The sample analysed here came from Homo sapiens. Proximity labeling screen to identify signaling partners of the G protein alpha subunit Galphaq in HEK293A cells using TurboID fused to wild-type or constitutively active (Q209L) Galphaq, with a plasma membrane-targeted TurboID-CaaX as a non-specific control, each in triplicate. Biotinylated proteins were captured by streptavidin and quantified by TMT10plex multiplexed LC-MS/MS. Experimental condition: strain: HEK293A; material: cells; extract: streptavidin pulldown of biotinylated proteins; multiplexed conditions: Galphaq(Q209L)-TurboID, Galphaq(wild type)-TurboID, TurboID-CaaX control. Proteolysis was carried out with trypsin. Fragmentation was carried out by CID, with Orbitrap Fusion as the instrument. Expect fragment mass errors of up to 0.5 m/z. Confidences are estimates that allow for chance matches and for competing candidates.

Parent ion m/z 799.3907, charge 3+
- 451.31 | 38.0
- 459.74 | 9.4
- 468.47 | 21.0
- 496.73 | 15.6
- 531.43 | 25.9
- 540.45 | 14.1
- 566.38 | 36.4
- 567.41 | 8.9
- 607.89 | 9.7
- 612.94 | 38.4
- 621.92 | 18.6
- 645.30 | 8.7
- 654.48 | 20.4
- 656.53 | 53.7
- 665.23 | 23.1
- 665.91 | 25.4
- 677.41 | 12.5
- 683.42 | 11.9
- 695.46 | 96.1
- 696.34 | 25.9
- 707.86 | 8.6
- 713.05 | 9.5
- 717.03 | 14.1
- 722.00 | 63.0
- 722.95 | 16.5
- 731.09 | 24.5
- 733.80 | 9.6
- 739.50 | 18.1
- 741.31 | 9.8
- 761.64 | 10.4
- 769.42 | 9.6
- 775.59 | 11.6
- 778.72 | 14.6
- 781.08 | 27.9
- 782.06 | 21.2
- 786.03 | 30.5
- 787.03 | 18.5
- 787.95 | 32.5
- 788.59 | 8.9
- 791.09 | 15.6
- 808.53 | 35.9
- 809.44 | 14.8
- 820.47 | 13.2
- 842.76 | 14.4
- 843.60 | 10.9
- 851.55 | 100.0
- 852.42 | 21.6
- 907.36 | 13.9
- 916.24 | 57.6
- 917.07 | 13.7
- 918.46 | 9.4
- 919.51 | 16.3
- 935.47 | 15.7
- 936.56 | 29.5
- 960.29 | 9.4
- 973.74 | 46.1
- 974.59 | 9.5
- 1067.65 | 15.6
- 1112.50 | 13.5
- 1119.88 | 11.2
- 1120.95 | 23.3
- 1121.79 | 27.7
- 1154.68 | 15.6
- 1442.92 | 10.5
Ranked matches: {"(tmtpro)-TYNHDGSYSMQIEDK(tmtpro)": "99%"}
Modified residues: a TMTpro tag on the N-terminus and a TMTpro tag on K15; Mass error: -4.5 ppm; Matched intensity: 63%; Source protein: Methylcrotonoyl-CoA carboxylase subunit alpha, mitochondrial (MCCC1, Q96RQ3); Location: 567-581; Organism: Homo sapiens; Neutral mass: 2395.150 Da; Termini: one end was not made by the enzyme; Order not fixed by the main ion series: T1-N3
Ion assignments: y1 at 451.31, b5^2 at 468.47, b6^2 at 496.73, b7-H2O^2 at 531.43, b7^2 at 540.45, y2 at 566.38, y2 M+1 at 567.41, b8-H2O^2 at 612.94, b8^2 at 621.92, b9-H2O^2 at 656.53, y3-H2O at 677.41, b3 at 683.42, y3 at 695.46, y3 M+1 at 696.34, b10-H2O^2 at 722.00, b10^2 at 731.09, b11-H2O^2 at 786.03, y4 at 808.53, y4 M+1 at 809.44, b4 at 820.47, b12^2 at 851.55, b13^2 at 916.24, b5-NH3 or y5-H2O at 918.46, y5-NH3 at 919.51, b5 at 935.47, y5 at 936.56, b14^2 at 973.74, y6 at 1067.65, y7 at 1154.68